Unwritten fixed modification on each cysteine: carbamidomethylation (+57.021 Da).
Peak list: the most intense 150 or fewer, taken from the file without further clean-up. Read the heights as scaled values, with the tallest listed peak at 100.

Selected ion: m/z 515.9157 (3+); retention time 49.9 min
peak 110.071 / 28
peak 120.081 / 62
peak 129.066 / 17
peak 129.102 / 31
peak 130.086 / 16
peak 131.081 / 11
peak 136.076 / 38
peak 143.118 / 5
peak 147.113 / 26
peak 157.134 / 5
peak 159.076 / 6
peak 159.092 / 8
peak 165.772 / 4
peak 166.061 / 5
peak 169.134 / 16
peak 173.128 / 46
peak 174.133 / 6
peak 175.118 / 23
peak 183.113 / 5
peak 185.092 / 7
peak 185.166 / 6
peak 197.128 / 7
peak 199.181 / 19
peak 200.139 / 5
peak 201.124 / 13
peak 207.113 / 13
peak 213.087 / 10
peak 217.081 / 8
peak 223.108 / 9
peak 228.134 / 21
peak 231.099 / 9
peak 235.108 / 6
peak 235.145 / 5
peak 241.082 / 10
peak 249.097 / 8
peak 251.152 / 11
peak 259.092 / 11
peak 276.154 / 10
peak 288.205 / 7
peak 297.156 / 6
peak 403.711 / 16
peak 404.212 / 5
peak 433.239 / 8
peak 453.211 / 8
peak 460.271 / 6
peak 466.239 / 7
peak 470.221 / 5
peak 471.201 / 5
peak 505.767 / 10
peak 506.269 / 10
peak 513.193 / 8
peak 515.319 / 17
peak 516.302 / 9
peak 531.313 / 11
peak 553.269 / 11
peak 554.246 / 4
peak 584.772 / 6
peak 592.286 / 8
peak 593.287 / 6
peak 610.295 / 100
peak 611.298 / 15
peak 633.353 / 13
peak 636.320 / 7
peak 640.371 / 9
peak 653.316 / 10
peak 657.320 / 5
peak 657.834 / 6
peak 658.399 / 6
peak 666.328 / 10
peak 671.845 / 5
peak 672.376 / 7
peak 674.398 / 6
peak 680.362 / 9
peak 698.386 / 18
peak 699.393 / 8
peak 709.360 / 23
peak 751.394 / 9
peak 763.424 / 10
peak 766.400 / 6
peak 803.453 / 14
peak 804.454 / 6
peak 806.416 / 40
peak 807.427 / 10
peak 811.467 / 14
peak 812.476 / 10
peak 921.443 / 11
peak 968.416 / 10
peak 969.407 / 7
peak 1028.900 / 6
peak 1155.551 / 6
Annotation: 175.118 = y1+; 466.239 = y3+; 553.269 = y4+; 610.295 = y5+; 709.360 = y6+; 806.416 = y7+; 403.711 = y7++; 921.443 = y8+; 1155.551 = y10+; 129.066 = b2+; 228.134 = b3+; 592.286 = y5-H2O+; 200.139 = a3+; 120.081 = imm F; 136.076 = imm Y; 404.212 = y7++ 13C; 611.298 = y5+ 13C
Best match: GAVYSFDPVGSYQR (0.99)
PTMs: none
Calculated mass: 1544.7260 Da
Precursor error: -0.4 ppm
Explained intensity: 36%
Precursor neutral mass: 1544.725 Da

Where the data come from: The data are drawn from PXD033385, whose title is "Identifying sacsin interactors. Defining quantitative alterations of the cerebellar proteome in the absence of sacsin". Organisms in this study: Homo sapiens and Mus musculus. Protease used: trypsin. Fragment ions were generated by HCD.